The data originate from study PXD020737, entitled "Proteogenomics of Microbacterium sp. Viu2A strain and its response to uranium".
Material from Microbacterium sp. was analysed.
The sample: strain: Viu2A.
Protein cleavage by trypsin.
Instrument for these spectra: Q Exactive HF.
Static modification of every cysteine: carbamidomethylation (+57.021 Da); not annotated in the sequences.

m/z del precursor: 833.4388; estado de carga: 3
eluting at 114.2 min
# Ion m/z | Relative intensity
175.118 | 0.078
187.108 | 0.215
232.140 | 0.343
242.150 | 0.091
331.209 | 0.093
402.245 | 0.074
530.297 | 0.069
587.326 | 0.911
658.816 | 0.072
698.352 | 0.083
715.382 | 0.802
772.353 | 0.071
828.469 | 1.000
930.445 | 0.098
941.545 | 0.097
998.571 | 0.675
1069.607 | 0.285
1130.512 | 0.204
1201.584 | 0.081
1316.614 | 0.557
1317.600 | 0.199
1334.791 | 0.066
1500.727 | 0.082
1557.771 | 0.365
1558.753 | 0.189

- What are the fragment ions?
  [(175.118, "y1 +R"), (232.140, "y2 +G"), (331.209, "y3 +V"), (402.245, "y4 +A"), (530.297, "y5 +Q"), (587.326, "y6 +G"), (715.382, "y7 +Q"), (828.469, "y8 +I"), (941.545, "y9 +I"), (998.571, "y10 +G"), (1069.607, "y11 +A"), (187.108, "b2 +SV"), (772.353, "b7"), (930.445, "b9 +SA"), (1201.584, "b12 +TGL"), (1316.614, "b13 +D"), (658.816, "b13++"), (1500.727, "b15 +LA"), (1557.771, "b16 +G"), (698.352, "y7-NH3"), (242.150, "int IQ")]

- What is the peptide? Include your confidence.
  {"SVFDSVHSATGLDLAGIIQGQAVGR": "firm, 99%"}